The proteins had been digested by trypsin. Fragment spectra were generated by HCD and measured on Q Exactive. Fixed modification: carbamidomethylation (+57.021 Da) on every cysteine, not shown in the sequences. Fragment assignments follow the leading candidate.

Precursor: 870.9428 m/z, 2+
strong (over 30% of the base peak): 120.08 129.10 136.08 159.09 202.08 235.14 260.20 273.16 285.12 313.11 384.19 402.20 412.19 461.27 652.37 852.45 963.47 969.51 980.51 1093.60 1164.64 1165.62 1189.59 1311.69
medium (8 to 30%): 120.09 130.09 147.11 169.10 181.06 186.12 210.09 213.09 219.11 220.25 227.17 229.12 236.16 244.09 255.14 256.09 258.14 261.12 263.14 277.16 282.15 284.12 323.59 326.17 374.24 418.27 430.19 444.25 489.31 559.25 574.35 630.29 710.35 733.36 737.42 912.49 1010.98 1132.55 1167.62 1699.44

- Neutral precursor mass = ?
  Computed: 1739.871 Da. Method: (m/z − 1.00728) × 2.

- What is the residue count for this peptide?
  It contains 16 residues.

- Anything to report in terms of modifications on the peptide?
  No, nothing to report.

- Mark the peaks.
  147.11 [y1]; 260.20 [y2]; 374.24 [y3]; 461.27 [y4]; 574.35 [y5]; 737.42 [y6]; 852.45 [y7]; 980.51 [y8]; 1093.60 [y9]; 1164.64 [y10]; 1311.69 [y11]; 430.19 [b5]; 129.10 [y1-18]; 130.09 [y1-17]; 444.25 [y4-17]; 963.47 [y8-17]; 256.09 [b3-18]; 313.11 [b4-18]; 412.19 [b5-18]; 559.25 [b6-18]; 630.29 [b7-18]; 402.20 [a5]; 202.08 [internal SN]; 219.11 [internal FA]; 244.09 [internal QD]; 277.16 [internal YI]; 120.08 [immonium F]; 136.08 [immonium Y]

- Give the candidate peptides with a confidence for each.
  ESGGVFAIQDYISNLK, confident

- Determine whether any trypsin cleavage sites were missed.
  No missed sites.